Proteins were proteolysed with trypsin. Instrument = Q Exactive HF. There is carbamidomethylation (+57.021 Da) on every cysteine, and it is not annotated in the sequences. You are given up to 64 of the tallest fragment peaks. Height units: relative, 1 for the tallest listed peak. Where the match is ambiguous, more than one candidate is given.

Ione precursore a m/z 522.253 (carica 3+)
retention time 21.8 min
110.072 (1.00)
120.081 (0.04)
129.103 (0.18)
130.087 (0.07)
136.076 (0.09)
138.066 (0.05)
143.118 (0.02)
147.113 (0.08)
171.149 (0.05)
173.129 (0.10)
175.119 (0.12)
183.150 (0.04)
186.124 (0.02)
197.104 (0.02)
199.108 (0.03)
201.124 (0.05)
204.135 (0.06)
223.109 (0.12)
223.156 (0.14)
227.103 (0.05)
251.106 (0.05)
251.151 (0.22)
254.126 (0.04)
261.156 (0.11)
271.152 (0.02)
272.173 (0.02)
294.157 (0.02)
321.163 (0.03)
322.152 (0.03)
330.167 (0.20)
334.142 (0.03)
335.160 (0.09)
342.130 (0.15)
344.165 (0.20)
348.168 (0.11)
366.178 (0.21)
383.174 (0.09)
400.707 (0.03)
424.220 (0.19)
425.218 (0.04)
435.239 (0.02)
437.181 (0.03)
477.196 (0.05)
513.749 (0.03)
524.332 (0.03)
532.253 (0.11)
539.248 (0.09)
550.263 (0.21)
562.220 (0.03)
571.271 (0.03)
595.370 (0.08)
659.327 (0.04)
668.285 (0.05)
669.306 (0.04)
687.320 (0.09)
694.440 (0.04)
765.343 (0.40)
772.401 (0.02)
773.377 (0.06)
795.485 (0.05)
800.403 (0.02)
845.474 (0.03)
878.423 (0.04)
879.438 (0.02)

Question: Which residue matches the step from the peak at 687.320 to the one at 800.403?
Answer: The peaks are 113.083 apart, matching leucine or isoleucine (L/I) with residue mass 113.084.

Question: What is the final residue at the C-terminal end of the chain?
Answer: Residue: lysine (K).

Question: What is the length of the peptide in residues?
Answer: 14 amino acid residues.

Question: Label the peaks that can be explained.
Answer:
ion	m/z
y1	147.113
y2	204.135
y3	261.156
y4	424.220
y5	539.248
y6	668.285
y7	765.343
y7++	383.174
y8	878.423
b2	251.151
b3	366.178
b5	550.263
b6	687.320
b6++	344.165
b7	800.403
b7++	400.707
b10++	571.271
y1-H2O	129.103
y1-NH3	130.087
y2-H2O	186.124
b3-H2O	348.168
b5-H2O	532.253
b6-H2O	669.306
b6-H2O++	335.160
a2	223.156
a6	659.327
PE-CO internal	199.108
PE internal	227.103
PSH internal	322.152
PED internal	342.130
PSHL internal	435.239
DPSH internal	437.181
PEDYG internal	562.220
Imm-H	110.072
Imm-Y	136.076

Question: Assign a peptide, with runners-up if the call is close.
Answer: HLDPSHLPEDYGGK
Est. probability: 99%
Runners-up: none

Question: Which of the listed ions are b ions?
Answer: b2, b3, b5, b6, b7 and b10.

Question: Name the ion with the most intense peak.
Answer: The peak at m/z 110.072 is Imm-H: the immonium ion of histidine.

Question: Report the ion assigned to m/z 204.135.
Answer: That's y2 at m/z 204.135, in other words the last 2 residues (GK), charge 1+.